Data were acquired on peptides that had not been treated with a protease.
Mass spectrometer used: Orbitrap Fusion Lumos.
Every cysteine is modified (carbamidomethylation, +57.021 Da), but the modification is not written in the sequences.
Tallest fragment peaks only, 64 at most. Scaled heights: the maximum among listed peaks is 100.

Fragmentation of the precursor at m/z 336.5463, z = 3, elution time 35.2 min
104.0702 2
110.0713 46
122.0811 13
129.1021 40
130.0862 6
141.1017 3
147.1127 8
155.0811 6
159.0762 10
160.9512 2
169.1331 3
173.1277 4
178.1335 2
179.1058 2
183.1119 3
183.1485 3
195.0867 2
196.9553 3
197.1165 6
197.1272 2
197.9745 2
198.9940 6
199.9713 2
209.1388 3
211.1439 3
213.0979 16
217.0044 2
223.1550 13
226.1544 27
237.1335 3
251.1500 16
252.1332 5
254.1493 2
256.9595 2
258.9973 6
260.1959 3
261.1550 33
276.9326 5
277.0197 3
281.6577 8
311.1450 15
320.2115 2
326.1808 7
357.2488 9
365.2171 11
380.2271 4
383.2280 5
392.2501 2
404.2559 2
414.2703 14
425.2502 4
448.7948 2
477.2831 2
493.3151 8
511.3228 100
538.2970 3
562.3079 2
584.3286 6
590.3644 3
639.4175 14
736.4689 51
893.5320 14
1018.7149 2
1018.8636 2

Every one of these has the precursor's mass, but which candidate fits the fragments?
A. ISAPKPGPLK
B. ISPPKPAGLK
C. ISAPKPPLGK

A.

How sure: secure
Assignments:
- 511.3228: y5+
- 736.4689: y7+
- 129.1021: y1-H2O+
- 639.4175: y6+
- 414.2703: y4+
- 365.2171: int(PGPL)
- 357.2488: y3+
- 147.1127: y1+
- 130.0862: y1-NH3+
- 252.1332: int(PGP)
- 173.1277: a2+
- 380.2271: int(PKPG)
- 590.3644: int(PKPGPL)
- 183.1119: b2-H2O+
- 260.1959: y2+
- 404.2559: y8++
- 320.2115: y6++
- 477.2831: int(PKPGP)
- 254.1493: b3-H2O+
Probable co-eluting peptide: HLPVHVIGH, 3+, precursor 336.86. Ions: y2+ 213.0979, b2+ 251.1500, y3+ 326.1808, y4+ 425.2502, y5+ 562.3079, b5+ 584.3286